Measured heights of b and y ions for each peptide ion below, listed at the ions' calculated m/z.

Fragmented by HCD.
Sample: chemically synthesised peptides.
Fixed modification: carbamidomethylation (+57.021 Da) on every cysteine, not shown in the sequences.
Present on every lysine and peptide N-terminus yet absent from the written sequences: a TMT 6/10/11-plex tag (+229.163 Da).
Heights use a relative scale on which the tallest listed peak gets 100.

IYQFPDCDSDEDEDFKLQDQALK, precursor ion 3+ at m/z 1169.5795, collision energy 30
(343.2543, 42) b1
(376.2757, 34) y1
(489.3598, 13) y2
(506.3176, 26) b2
(560.3969, 12) y3
(634.3762, 55) b3
(688.4555, 62) y4
(701.4451, 13) y8²⁺
(774.9793, 100) y9²⁺
(781.4446, 71) b4
(803.4824, 15) y5
(832.4928, 20) y10²⁺
(897.0141, 54) y11²⁺
(931.5410, 15) y6
(954.5276, 15) y12²⁺
(993.5243, 40) b6
(1019.0489, 42) y13²⁺
(1044.6251, 18) y7
(1076.5624, 3) y14²⁺
(1120.0784, 60) y15²⁺
(1153.5549, 4) b7
(1177.5918, 7) y16²⁺
(1232.0568, 24) b16²⁺
(1257.6072, 44) y17²⁺
(1268.5819, 33) b8
(1288.5988, 18) b17²⁺
(1315.1206, 5) y18²⁺
(1352.6281, 11) b18²⁺
(1355.6139, 3) b9
(1363.6470, 85) y19²⁺
(1410.1416, 57) b19²⁺
(1437.1812, 28) y20²⁺
(1470.6409, 20) b10
(1474.1709, 7) b20²⁺
(1501.2104, 4) y21²⁺
(1509.6895, 10) b21²⁺
(1548.9514, 5) y9
(1566.2314, 13) b22²⁺
(1582.7422, 20) y22²⁺
(1599.6835, 3) b11
(1714.7104, 13) b12
(1958.7799, 6) b14

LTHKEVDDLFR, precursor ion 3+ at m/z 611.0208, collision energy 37
(175.1190, 58) y1
(322.1874, 6) y2
(343.2543, 22) b1
(435.2714, 69) y3
(444.3019, 11) b2
(469.8130, 8) b4²⁺
(534.3343, 17) b5²⁺
(550.2984, 39) y4
(581.3608, 8) b3
(583.8685, 6) b6²⁺
(625.8508, 8) y8²⁺
(641.3820, 33) b7²⁺
(665.3253, 6) y5
(694.3802, 8) y9²⁺
(698.8954, 100) b8²⁺
(744.9041, 25) y10²⁺
(755.4375, 19) b9²⁺
(764.3937, 11) y6
(828.9717, 25) b10²⁺
(893.4363, 8) y7
(1250.6942, 3) y8

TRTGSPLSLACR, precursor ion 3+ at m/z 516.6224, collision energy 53
(175.1190, 100) y1
(244.1631, 13) b2²⁺
(294.6870, 2) b3²⁺
(323.1977, 8) b4²⁺
(331.2179, 40) b1
(335.1496, 15) y2
(366.7137, 32) b5²⁺
(406.1867, 18) y3
(415.2401, 16) b6²⁺
(471.7821, 6) b7²⁺
(487.3190, 6) b2
(515.2982, 7) b8²⁺
(519.2708, 15) y4
(588.3667, 2) b3
(606.3028, 31) y5
(645.3881, 6) b4
(719.3868, 12) y6
(732.4202, 7) b5
(816.4396, 6) y7
(829.4730, 4) b6
(942.5570, 3) b7
(960.4931, 2) y9

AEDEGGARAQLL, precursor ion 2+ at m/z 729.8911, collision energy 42
(132.1019, 10) y1
(245.1860, 10) y2
(301.2073, 38) b1
(373.2445, 2) y3
(430.2499, 32) b2
(508.2539, 29) b8²⁺
(543.7725, 6) b9²⁺
(545.2769, 100) b3
(600.3828, 5) y5
(607.8018, 17) b10²⁺
(664.3438, 6) b11²⁺
(671.4199, 4) y6
(674.3195, 33) b4
(728.4413, 5) y7
(731.3409, 24) b5
(785.4628, 49) y8
(788.3624, 67) b6
(859.3995, 34) b7
(914.5054, 72) y9
(1029.5323, 21) y10
(1086.5377, 3) b9
(1158.5750, 14) y11

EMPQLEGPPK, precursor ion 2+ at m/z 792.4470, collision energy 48
(359.2128, 100) b1
(376.2757, 28) y1
(473.3285, 27) y2
(490.2533, 33) b2
(570.3813, 15) y3
(587.3060, 6) b3
(627.4027, 18) y4
(715.3646, 17) b4
(756.4453, 4) y5
(828.4487, 4) b5
(869.5294, 2) y6
(957.4913, 2) b6
(1014.5128, 2) b7

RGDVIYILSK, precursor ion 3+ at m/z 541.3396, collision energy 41
(279.6635, 100) b3²⁺
(329.1977, 26) b4²⁺
(376.2757, 21) y1
(385.7397, 30) b5²⁺
(463.3078, 66) y2
(467.2714, 30) b6²⁺
(523.8134, 4) b7²⁺
(558.3197, 23) b3
(576.3918, 53) y3
(657.3881, 20) b4
(689.4759, 16) y4
(770.4722, 24) b5
(852.5392, 7) y5
(933.5355, 21) b6
(1046.6196, 3) b7

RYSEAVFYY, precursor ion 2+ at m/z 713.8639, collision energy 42
(182.0812, 18) y1
(345.1445, 16) y2
(383.2083, 87) b4²⁺
(386.2713, 17) b1
(418.7268, 74) b5²⁺
(468.2610, 31) b6²⁺
(541.7952, 7) b7²⁺
(549.3347, 3) b2
(636.3667, 8) b3
(765.4092, 97) b4
(836.4464, 100) b5
(935.5148, 44) b6
(1082.5833, 9) b7

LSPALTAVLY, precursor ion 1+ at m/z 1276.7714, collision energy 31
(295.1652, 1) y2
(343.2543, 24) b1
(430.2863, 46) b2
(598.3762, 38) b4
(711.4603, 52) b5
(812.5079, 59) b6
(847.4924, 3) y8
(883.5450, 95) b7
(982.6135, 100) b8
(1095.6975, 44) b9

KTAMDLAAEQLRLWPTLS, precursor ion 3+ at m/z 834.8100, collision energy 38
(219.1339, 6) y2
(344.7415, 3) b2²⁺
(380.2601, 10) b3²⁺
(417.2344, 10) y4
(445.7803, 3) b4²⁺
(503.2938, 100) b5²⁺
(559.8358, 21) b6²⁺
(595.3544, 25) b7²⁺
(603.3137, 4) y5
(630.8729, 14) b8²⁺
(695.3942, 13) b9²⁺
(759.4235, 8) b10²⁺
(815.9656, 3) b11²⁺
(872.4988, 3) y7
(894.0161, 13) b12²⁺
(950.5582, 7) b13²⁺
(1005.5803, 7) b5
(1043.5978, 15) b14²⁺
(1113.6415, 5) y9
(1118.6644, 3) b6
(1142.6481, 6) b16²⁺
(1242.6841, 7) y10
(1313.7212, 9) y11
(1384.7583, 6) y12
(1497.8424, 4) y13

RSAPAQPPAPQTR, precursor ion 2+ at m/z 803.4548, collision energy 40
(175.1190, 93) y1
(386.2713, 36) b1
(420.7481, 27) b6²⁺
(469.2745, 37) b7²⁺
(501.2780, 48) y4
(544.3405, 41) b3
(553.3194, 32) b9²⁺
(669.3679, 23) y6
(712.4304, 36) b5
(766.4206, 100) y7
(840.4889, 90) b6
(1062.5691, 70) y10
(1105.6316, 33) b9
(1220.6382, 79) y12